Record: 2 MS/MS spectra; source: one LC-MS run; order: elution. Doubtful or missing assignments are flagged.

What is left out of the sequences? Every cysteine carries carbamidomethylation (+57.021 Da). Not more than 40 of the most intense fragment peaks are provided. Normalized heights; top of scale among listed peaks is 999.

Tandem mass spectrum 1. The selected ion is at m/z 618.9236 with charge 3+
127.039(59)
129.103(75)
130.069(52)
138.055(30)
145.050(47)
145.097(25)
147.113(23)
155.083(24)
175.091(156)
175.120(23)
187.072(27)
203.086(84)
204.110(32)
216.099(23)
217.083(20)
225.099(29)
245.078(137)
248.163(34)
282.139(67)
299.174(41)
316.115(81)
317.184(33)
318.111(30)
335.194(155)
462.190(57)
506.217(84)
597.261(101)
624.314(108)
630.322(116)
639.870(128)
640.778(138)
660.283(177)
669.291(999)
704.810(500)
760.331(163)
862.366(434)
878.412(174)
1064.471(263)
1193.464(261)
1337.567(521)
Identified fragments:
147.113: y1
248.163: y2
335.194: y3
630.322: y6
878.412: y8
1064.471: y10
597.261: y11^2
640.778: y12^2
1337.567: y13
669.291: y13^2
704.810: y14^2
862.366: y17^2
203.086: b2
318.111: b3
129.103: y1-18
317.184: y3-18
660.283: y13-18^2
760.331: y15-18^2
175.091: a2
187.072: int(AD)
216.099: int(AGS)
217.083: int(SE)
225.099: int(HS)
245.078: int(DE)
316.115: int(ADE)
Leading candidate: MADEAGSEADHE[-18.0106]GTHSTK - moderate; alternatively MADEAGSEAD[-18.0106]HEGTHSTK - very weak

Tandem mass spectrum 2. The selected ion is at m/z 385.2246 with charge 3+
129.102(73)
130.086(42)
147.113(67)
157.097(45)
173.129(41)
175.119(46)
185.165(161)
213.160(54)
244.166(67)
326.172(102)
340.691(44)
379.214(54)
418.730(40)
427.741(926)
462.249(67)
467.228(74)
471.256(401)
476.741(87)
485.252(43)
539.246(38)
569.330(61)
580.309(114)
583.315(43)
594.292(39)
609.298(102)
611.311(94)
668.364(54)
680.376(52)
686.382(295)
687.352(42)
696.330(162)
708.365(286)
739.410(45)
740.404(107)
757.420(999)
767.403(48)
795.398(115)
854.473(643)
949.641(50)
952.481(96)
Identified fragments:
147.113: y1
686.382: y6
757.420: y7
379.214: y7^2
854.473: y8
427.741: y8^2
471.256: y9^2
213.160: b2
129.102: y1-18
130.086: y1-17
739.410: y7-18
418.730: y8-18^2
462.249: y9-18^2
185.165: a2
609.298: int(PAD[-18.0106]KTN)
Leading candidate: VLSPAD[-18.0106]KTNVK - moderate; alternatively VLSPADKT[-18.0106]NVK - very weak

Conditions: Species of origin: Homo sapiens. Sample details: material: synovial tissue biopsy; clinical group: rheumatoid arthritis, lymphoid pathotype; treatment: none (treatment-naive); extract: total proteome. Cleavage enzyme: trypsin. Spectra were acquired on Q Exactive.